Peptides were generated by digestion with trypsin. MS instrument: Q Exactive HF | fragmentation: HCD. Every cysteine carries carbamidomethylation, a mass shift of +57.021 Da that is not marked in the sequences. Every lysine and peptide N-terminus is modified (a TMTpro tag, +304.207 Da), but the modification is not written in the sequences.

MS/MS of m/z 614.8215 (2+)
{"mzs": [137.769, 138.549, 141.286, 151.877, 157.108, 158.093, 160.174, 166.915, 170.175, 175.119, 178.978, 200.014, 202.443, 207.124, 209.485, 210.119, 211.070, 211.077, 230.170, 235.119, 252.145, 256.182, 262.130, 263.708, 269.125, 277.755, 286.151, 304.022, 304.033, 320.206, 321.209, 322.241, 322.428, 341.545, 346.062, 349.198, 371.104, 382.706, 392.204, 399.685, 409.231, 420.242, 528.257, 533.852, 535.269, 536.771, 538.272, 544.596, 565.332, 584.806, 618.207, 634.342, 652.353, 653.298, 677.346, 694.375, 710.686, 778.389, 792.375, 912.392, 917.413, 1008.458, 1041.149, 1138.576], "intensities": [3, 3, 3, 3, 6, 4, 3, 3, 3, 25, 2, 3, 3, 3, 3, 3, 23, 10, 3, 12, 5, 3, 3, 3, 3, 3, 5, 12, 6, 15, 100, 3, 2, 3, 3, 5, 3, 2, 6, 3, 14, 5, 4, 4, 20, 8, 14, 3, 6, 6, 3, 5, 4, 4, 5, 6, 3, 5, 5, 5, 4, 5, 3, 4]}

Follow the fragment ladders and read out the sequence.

The precursor at m/z 614.8215 with charge 2+ has a neutral mass of 1227.628 Da.

Take water plus a proton (19.018) as the start and read the y series from the C-terminus:
y1 175.119: +156.101 = R
y3 409.231: +234.112 = maybe A + Y, or F + S, or H + P; order not shown
y4 565.332: +156.101 = R
y5 694.375: +129.043 = E
Intact peptide (MH+) less the final y ion: 534.26 = possibly D + D, after taking off the terminal +304.21

b ladder, starting at 1.007 for a proton, read from the N-terminus:
b1 420.242: +419.235 = D with the terminal +304.21
b2 535.269: +115.027 = D

Reading, N- to C-terminus: DDER[234.112 Da]R (unresolved stretches are given as masses).

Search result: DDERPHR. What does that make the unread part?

234.112 = PH (calculated 234.112)
The whole peptide comes to 1227.628 Da, against 1227.628 measured.

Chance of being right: 95%
Annotated peaks: {"157.11": "y1-H2O", "158.09": "y1-NH3", "175.12": "y1", "392.20": "y3-NH3", "409.23": "y3", "420.24": "b1", "535.27": "b2", "565.33": "y4", "677.35": "y5-NH3", "694.38": "y5", "792.38": "y6-NH3"}